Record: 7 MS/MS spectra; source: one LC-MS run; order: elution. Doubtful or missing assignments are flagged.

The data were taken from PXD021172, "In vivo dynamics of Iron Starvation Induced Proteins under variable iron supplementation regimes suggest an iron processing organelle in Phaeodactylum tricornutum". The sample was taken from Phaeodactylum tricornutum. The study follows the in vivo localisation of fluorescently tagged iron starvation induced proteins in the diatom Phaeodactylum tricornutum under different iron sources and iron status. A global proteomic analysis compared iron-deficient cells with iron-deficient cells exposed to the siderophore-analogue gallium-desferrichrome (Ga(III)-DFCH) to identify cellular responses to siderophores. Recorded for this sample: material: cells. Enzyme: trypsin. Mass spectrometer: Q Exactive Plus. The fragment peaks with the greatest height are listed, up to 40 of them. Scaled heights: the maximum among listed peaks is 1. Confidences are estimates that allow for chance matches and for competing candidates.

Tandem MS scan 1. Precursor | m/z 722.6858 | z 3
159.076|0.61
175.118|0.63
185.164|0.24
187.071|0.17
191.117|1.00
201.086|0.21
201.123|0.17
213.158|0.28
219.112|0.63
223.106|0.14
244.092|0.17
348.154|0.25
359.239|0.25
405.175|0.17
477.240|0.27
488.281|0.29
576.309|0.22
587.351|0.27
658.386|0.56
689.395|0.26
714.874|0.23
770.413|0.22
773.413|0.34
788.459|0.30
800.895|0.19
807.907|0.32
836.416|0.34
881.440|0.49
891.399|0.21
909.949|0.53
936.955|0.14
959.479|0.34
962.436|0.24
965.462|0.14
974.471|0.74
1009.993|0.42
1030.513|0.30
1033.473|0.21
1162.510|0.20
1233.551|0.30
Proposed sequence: FAEFAD[Carbamidomethyl]RIEAGEDAVEIAR
Confidence in the match: more likely than not
Observed mass: 2165.036 Da
Explained peaks: 175.118: y1, 359.239: y3, 488.281: y4, 587.351: y5, 658.386: y6, 773.413: y7, 959.479: y9, 1030.513: y10, 714.874: y13 2+, 800.895: y14 2+, 836.416: y15 2+, 909.949: y16 2+, 974.471: y17 2+, 1009.993: y18 2+, 219.112: b2, 348.154: b3, 965.462: y17-H2O 2+, 191.117: a2, 159.076: internal GE-CO, 187.071: internal GE, 201.086: internal AE, 244.092: internal AD[Carbamidomethyl]

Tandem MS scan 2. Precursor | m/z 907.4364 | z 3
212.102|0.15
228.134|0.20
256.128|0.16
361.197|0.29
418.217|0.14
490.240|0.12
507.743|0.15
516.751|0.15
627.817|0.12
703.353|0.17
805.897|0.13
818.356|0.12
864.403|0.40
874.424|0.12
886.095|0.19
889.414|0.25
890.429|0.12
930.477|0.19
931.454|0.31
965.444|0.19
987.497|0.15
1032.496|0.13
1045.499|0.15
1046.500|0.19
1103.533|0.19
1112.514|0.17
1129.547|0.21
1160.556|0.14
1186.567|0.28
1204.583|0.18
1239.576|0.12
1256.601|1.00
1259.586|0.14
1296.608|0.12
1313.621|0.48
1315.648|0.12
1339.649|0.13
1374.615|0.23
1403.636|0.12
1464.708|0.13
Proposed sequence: RLSDD[Carbamidomethyl]SSLTATLM[Oxidation]PNDNLNVEWR
Confidence in the match: less likely
Alternative assignments: RLSD[Carbamidomethyl]DSSLTATLM[Oxidation]PNDNLNVEWR (less likely); [Carbamidomethyl]-RLSDDSSLTATLM[Oxidation]PNDNLNVEWR (less likely)
Observed mass: 2719.287 Da
Explained peaks (top candidate): 361.197: y2, 490.240: y3, 703.353: y5, 930.477: y7, 1045.499: y8, 1256.601: y10, 1403.636: y11, 818.356: b7, 931.454: b8, 1032.496: b9, 516.751: b9 2+, 1103.533: b10, 1204.583: b11, 1464.708: b13, 1239.576: y10-NH3, 507.743: b9-H2O 2+, 1186.567: b11-H2O, 212.102: internal PN, 228.134: internal NL, 1046.500: y8 isotope

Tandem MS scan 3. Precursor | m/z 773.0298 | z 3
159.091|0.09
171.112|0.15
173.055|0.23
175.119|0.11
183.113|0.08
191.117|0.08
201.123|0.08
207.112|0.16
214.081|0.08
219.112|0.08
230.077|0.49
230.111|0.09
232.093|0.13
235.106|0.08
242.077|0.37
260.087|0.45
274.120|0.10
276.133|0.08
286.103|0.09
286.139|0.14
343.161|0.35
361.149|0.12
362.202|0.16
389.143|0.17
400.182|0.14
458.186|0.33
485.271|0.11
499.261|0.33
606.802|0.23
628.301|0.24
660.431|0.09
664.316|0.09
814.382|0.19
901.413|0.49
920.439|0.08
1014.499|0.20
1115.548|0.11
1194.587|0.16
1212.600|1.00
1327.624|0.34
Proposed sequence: DGSFAGLD[Carbamidomethyl]GLDPTLSWEHSQK
Confidence in the match: more likely than not
Observed mass: 2316.068 Da
Explained peaks: 362.202: y3, 499.261: y4, 628.301: y5, 814.382: y6, 901.413: y7, 1014.499: y8, 1115.548: y9, 1212.600: y10, 606.802: y10 2+, 1327.624: y11, 664.316: y11 2+, 920.439: y16 2+, 173.055: b2, 260.087: b3, 1194.587: y10-H2O, 242.077: b3-H2O, 389.143: b4-H2O, 232.093: a3, 171.112: internal GL, 183.113: internal LS-H2O, 191.117: internal FA-CO, 201.123: internal LS, 207.112: internal SF-CO, 219.112: internal FA, 230.077: internal D[Carbamidomethyl]G, 235.106: internal SF, 274.120: internal SW, 276.133: internal FAG, 286.139: internal LD[Carbamidomethyl], 343.161: internal GLD[Carbamidomethyl], 400.182: internal GLD[Carbamidomethyl]G, 458.186: internal D[Carbamidomethyl]GLD, 159.091: immonium W

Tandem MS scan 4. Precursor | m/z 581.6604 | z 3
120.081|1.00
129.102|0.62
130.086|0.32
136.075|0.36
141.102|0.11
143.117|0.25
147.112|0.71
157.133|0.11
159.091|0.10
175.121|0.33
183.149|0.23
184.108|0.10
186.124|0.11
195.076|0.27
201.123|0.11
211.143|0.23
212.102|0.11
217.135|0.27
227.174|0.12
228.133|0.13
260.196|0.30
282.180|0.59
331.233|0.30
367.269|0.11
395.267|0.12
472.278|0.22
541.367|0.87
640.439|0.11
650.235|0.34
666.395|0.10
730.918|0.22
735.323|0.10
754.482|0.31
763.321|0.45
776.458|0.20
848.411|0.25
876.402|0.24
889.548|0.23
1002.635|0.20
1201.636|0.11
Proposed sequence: NPAESEIIINVPLAIK, carrying a sodium ion in place of a proton (+21.982 Da) at an undetermined site
Confidence in the match: highly likely
Observed mass: 1741.959 Da
Explained peaks: 147.112: y1, 260.196: y2, 331.233: y3, 541.367: y5, 640.439: y6, 754.482: y7, 666.395: y12 2+, 730.918: y13 2+, 212.102: b2, 650.235: b6, 763.321: b7, 876.402: b8, 129.102: y1-H2O, 130.086: y1-NH3, 195.076: b2-NH3, 184.108: a2, 735.323: a7, 848.411: a8, 183.149: internal PL-CO, 211.143: internal PL, 227.174: internal II, 228.133: internal IN, 282.180: internal PLA, 395.267: internal PLAI

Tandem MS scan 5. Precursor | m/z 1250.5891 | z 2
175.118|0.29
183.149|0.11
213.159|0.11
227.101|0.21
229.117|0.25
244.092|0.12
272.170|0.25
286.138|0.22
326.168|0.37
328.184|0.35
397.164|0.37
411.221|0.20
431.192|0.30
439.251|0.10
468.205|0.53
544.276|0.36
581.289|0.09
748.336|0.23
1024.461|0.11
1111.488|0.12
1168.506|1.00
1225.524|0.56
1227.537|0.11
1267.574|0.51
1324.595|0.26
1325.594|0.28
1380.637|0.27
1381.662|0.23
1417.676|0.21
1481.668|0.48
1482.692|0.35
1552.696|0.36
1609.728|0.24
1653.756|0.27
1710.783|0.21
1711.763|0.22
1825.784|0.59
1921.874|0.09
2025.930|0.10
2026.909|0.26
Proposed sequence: IDVFSIDTGD[Carbamidomethyl]IVGSFETC[Carbamidomethyl]NTPR
Confidence in the match: about even
Alternative assignments: IDVFSID[Carbamidomethyl]TGDIVGSFETC[Carbamidomethyl]NTPR (less likely)
Observed mass: 2499.164 Da
Explained peaks (top candidate): 175.118: y1, 272.170: y2, 748.336: y6, 1024.461: y8, 1111.488: y9, 1168.506: y10, 1267.574: y11, 1380.637: y12, 1552.696: y13, 1609.728: y14, 1710.783: y15, 1825.784: y16, 2025.930: y18, 229.117: b2, 328.184: b3, 1921.874: y17-NH3, 544.276: b5-H2O, 213.159: internal IV, 286.138: internal D[Carbamidomethyl]I

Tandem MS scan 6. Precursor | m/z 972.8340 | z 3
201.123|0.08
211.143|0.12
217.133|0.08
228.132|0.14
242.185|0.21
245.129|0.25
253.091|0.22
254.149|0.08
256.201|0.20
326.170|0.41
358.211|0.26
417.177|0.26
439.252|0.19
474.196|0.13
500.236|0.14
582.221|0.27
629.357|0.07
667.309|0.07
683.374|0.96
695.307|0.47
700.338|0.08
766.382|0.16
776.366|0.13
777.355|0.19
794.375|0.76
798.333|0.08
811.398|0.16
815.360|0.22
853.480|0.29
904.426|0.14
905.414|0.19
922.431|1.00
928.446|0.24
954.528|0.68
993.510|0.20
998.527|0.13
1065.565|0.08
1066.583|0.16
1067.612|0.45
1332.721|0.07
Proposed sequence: unassigned
Observed mass: 2915.480 Da

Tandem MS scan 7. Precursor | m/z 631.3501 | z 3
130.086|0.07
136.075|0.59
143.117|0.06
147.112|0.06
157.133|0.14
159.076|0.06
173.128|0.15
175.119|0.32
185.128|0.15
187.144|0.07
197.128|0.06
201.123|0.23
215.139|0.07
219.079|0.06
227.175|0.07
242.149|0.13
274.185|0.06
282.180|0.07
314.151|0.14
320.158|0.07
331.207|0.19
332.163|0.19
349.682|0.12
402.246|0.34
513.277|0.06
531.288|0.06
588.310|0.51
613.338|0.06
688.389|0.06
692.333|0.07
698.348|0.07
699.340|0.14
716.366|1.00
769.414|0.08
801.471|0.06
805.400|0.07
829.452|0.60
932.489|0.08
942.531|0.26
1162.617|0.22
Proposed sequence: ISM[Oxidation]LAVVGYLIQE[Carbamidomethyl]AGVR
Confidence in the match: more likely than not
Observed mass: 1891.028 Da
Explained peaks: 175.119: y1, 274.185: y2, 331.207: y3, 402.246: y4, 588.310: y5, 716.366: y6, 829.452: y7, 942.531: y8, 1162.617: y10, 201.123: b2, 698.348: y6-H2O, 699.340: y6-NH3, 349.682: y6-H2O 2+, 613.338: b6-H2O, 769.414: b8-H2O, 932.489: b9-H2O, 173.128: a2, 320.158: a3, 157.133: internal LA-CO, 185.128: internal LA, 227.175: internal LI, 242.149: internal IQ, 332.163: internal M[Oxidation]LA, 136.075: immonium Y